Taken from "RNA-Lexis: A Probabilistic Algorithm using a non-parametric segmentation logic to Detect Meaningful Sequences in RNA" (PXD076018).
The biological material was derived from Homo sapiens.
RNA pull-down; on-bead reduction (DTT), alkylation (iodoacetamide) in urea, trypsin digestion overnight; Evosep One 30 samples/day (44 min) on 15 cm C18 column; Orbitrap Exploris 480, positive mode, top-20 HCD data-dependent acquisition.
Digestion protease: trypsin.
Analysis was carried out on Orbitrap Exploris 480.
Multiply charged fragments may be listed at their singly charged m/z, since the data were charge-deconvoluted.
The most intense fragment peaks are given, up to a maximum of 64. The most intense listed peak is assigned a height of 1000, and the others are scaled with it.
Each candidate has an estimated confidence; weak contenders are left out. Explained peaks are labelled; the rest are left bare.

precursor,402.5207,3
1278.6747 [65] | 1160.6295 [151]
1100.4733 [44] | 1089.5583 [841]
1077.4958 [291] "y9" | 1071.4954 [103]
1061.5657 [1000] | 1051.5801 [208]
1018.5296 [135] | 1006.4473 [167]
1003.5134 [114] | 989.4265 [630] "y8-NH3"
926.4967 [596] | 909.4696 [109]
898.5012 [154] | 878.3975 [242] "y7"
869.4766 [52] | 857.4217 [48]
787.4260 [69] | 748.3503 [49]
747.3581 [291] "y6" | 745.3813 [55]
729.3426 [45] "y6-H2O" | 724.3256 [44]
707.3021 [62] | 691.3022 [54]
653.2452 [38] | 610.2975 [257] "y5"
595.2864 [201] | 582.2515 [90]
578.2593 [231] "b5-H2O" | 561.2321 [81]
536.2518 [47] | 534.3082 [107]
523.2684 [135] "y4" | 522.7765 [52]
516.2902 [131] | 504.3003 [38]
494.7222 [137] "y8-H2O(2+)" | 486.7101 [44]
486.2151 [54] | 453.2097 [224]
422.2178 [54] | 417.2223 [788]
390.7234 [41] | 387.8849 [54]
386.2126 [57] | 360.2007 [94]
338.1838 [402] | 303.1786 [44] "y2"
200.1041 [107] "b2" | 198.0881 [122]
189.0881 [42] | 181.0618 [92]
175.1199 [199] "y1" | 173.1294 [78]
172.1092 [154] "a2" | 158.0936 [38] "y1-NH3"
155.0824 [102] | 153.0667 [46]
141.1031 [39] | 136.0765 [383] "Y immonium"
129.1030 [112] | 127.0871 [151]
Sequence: [+57.0215]-AAQMHSGYQR
How sure: 80%
Competing matches: another sequence or form (20%)